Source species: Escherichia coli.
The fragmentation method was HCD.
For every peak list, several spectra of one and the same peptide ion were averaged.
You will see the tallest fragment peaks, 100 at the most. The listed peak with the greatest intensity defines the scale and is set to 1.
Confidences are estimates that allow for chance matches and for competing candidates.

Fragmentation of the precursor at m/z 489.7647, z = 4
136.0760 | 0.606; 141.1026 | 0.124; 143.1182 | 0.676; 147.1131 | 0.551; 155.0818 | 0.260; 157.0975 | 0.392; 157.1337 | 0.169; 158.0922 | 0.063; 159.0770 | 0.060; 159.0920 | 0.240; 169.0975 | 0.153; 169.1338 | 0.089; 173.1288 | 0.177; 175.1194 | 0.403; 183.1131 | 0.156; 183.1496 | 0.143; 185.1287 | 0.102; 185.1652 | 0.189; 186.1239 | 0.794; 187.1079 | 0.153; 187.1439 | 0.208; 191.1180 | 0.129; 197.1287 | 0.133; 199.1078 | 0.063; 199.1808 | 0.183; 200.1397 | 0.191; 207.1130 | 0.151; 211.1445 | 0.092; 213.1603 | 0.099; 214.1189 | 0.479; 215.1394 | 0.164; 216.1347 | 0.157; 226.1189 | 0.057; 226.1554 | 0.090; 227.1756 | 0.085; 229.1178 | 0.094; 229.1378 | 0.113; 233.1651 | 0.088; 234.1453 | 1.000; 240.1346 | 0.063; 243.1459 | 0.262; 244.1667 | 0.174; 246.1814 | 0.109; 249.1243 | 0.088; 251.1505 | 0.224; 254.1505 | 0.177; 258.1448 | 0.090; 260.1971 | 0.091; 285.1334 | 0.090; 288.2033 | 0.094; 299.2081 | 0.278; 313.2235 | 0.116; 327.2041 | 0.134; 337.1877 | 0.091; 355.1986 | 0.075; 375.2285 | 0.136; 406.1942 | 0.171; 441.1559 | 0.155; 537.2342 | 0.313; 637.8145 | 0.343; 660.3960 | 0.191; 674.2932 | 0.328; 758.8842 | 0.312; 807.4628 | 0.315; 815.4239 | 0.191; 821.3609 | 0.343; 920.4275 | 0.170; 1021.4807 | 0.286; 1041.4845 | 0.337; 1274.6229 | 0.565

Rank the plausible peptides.
1. VGGLLGGKPGVTVFHMGDSK	99%

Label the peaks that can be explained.
147.1131 y1; 155.0818 int PG; 157.0975 b2; 186.1239 a3; 199.1808 int LL-CO; 214.1189 b3; 216.1347 y2-H2O; 226.1554 int KP; 227.1756 int LL; 234.1453 y2; 240.1346 int GVT-H2O; 243.1459 int GGK; 254.1505 int PGV; 258.1448 int GVT; 285.1334 int FH; 299.2081 a4; 327.2041 b4; 355.1986 int PGVT; 406.1942 y4; 441.1559 int HMGD; 537.2342 y5; 637.8145 y12^2+; 674.2932 y6; 758.8842 y15^2+; 815.4239 y16^2+; 821.3609 y7; 920.4275 y8; 1021.4807 y9; 1274.6229 y12

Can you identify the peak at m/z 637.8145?
Assignment for m/z 637.8145: y12^2+, i.e. the last 12 residues (PGVTVFHMGDSK), charge 2+.